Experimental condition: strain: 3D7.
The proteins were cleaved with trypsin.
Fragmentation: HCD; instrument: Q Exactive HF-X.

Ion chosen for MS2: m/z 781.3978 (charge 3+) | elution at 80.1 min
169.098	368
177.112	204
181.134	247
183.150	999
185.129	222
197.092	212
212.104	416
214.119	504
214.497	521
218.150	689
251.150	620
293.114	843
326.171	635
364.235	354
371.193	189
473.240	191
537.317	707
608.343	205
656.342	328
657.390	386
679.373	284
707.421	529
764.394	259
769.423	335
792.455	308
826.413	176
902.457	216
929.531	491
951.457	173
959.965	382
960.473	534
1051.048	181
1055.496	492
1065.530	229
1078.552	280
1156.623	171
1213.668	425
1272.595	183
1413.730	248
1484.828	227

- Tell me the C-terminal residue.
  Lysine, symbol K.

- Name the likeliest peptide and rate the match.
  VNPIDFENAEGNLHLANSLFK (0.99)

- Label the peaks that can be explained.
  b2-NH3 (197.092); b2 (214.119); PID internal (326.171); LHL internal (364.235); PIDF internal (473.240); y5 (608.343); y6 (679.373); y14++ (764.394); y7 (792.455); y16++ (902.457); y8 (929.531); y17-NH3++ (951.457); y17++ (959.965); y17++ iso1 (960.473); y11 (1213.668); y13 (1413.730)

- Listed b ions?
  b2.

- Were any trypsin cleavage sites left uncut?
  None present.

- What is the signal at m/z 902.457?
  m/z 902.457 represents y16++, namely the last 16 residues (FENAEGNLHLANSLFK), charge 2+.